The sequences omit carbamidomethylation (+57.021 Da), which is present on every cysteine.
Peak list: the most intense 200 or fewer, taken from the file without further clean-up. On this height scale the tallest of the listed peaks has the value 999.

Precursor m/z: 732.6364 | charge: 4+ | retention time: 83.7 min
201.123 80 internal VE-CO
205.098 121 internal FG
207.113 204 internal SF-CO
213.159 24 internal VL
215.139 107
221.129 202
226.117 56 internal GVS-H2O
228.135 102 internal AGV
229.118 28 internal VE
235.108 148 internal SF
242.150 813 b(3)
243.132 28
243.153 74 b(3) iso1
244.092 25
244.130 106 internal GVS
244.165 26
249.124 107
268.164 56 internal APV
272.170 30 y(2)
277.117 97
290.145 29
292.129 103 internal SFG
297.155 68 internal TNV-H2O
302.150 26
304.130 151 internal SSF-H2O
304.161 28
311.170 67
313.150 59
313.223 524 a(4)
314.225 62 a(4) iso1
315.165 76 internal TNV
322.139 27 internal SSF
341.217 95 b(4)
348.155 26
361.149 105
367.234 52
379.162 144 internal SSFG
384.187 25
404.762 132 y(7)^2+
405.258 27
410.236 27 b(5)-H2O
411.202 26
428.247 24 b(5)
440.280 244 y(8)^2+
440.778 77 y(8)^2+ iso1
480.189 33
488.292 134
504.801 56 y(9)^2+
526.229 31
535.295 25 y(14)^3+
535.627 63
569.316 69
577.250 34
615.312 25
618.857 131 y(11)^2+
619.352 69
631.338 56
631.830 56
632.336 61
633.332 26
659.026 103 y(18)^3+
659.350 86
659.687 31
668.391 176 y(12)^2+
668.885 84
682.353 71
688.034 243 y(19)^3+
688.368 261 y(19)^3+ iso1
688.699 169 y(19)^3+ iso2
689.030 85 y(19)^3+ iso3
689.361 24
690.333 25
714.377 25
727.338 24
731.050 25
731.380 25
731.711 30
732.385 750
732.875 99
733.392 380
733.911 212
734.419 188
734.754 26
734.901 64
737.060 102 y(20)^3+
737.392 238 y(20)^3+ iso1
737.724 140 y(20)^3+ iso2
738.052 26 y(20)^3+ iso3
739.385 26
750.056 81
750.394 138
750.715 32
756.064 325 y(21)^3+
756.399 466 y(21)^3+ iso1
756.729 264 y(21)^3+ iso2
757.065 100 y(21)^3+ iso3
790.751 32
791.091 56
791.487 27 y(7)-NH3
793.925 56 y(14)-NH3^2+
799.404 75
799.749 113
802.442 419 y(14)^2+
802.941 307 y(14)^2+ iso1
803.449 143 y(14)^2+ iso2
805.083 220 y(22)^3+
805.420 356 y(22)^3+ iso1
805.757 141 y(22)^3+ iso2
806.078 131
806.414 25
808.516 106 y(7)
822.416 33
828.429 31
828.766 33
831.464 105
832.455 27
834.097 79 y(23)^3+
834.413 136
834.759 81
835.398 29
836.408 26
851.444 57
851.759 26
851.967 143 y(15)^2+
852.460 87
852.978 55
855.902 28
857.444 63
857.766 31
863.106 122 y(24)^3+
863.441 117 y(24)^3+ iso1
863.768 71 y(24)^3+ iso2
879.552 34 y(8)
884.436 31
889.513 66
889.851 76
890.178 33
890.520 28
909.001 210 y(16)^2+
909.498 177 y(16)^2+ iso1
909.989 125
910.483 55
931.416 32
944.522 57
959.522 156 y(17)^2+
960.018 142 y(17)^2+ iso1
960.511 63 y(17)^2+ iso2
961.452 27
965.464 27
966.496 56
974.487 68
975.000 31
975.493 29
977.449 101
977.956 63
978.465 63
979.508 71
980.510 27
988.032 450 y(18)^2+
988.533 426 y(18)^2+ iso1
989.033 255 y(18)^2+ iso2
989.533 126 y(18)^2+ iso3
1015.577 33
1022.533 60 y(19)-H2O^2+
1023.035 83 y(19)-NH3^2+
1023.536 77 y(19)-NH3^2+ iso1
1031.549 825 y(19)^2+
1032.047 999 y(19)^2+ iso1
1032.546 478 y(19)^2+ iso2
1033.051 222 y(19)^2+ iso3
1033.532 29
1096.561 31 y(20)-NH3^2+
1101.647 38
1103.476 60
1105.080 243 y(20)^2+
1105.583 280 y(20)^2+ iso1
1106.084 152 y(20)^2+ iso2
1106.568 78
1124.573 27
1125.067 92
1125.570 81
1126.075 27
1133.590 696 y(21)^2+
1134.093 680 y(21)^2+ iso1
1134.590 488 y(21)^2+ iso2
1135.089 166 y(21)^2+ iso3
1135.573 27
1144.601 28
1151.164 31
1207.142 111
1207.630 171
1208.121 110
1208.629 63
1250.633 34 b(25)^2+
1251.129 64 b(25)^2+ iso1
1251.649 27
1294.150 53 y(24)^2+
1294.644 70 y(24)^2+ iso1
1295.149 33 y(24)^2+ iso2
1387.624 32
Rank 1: IAGVSSFGFSGTNVHMVVEEAPVLARPR
Conf.: 99%
Explained intensity: 69%
Cleavages seen: 19 of 27
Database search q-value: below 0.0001
Source protein: Polyketide synthase (MXAN_4297, Q1D4F1)
Species: Myxococcus xanthus
Precursor neutral mass: 2926.516 Da
Residues the ladder does not order: I1-G3, H15-M16, V18-E19, P22-A25, P27-R28

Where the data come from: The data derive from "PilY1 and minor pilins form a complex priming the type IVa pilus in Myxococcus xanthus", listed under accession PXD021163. This one is from Myxococcus xanthus DK 1622. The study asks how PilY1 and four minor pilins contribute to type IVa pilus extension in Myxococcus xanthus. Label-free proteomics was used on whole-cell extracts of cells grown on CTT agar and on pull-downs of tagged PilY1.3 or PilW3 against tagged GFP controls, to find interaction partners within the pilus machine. Conditions of this sample: strain: DK1622 derivative. Peptides were produced with trypsin as the protease. Instrument used: Q Exactive.